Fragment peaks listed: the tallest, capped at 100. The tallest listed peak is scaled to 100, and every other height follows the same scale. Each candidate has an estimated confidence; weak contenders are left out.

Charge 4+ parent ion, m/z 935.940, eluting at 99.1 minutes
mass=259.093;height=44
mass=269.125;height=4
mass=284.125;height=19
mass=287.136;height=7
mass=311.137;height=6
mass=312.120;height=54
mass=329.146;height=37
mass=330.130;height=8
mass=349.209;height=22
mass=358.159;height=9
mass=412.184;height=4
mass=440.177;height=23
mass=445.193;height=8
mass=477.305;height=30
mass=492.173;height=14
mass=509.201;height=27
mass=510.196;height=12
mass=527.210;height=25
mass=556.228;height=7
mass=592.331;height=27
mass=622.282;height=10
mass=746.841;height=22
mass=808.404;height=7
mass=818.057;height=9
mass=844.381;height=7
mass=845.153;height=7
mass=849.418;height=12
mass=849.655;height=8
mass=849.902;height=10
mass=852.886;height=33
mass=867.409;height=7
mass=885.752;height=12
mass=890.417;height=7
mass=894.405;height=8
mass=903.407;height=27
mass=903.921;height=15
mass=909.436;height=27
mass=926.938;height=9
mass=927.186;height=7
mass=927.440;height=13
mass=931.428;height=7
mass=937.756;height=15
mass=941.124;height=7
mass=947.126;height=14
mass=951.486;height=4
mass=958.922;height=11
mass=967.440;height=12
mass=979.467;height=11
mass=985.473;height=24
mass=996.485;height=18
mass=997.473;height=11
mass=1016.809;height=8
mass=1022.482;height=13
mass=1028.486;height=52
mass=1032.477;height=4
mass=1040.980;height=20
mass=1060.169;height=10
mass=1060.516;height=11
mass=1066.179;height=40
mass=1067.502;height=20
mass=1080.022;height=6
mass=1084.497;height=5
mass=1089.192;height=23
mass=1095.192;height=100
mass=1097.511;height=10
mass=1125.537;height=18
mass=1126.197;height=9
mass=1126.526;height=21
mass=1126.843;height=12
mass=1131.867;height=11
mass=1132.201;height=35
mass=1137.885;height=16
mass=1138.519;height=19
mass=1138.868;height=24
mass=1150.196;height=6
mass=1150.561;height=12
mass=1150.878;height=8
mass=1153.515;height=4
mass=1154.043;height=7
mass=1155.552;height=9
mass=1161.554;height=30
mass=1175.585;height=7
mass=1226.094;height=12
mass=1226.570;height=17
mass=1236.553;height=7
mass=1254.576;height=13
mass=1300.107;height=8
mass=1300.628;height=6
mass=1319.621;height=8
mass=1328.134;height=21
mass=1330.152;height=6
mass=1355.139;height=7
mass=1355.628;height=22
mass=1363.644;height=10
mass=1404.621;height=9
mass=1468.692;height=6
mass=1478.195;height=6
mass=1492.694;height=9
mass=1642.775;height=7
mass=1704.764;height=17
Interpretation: EEAQSLEDLAGFKELFQTPDHTEESTTDDKTTK
Confidence: 0.99
PTMs: none; Elemental formula: C159H246N40O64; Theoretical neutral mass: 3739.7225 Da; Cleavages seen: 24 of 32; Measured neutral mass: 3739.731 Da
Identified fragments: b2 = 259.093; int(AQS-H2O) = 269.125; int(AQS) = 287.136; int(EAQ-H2O) = 311.137; b3-H2O = 312.120; int(EAQ) = 329.146; b3 = 330.130; y3 = 349.209; int(LED) = 358.159; b4-H2O = 440.177; int(SLED) = 445.193; y4 = 477.305; b5-H2O = 527.210; y5 = 592.331; y13++ = 746.841; y7 = 808.404; y15-NH3++ = 844.381; y15++ = 852.886; y23+++ = 885.752; y16-H2O++ = 894.405; y16++ = 903.407; precursor-H2O++++ = 931.428; y25+++ = 947.126; y17-NH3++ = 958.922; y17++ = 967.440; y9-NH3 = 979.467; y26+++ = 985.473; y9 = 996.485; y27+++ = 1028.486; y18++ = 1040.980; y28+++ = 1066.179; y29+++ = 1095.192; y19++ = 1097.511; y10 = 1125.537; y30+++ = 1137.885; y20-NH3++ = 1153.515; y31+++ = 1161.554; y21++ = 1226.094; y11-H2O = 1236.553; y11 = 1254.576; b23-NH3++ = 1300.107; y23-NH3++ = 1319.621; y23++ = 1328.134; y24-NH3++ = 1355.139; y12 = 1355.628; y24++ = 1363.644; y26-H2O++ = 1468.692; y13 = 1492.694; b15-H2O = 1642.775; y15 = 1704.764

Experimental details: The sample was sourced from Homo sapiens. The digesting enzyme was trypsin. Fragmented using HCD.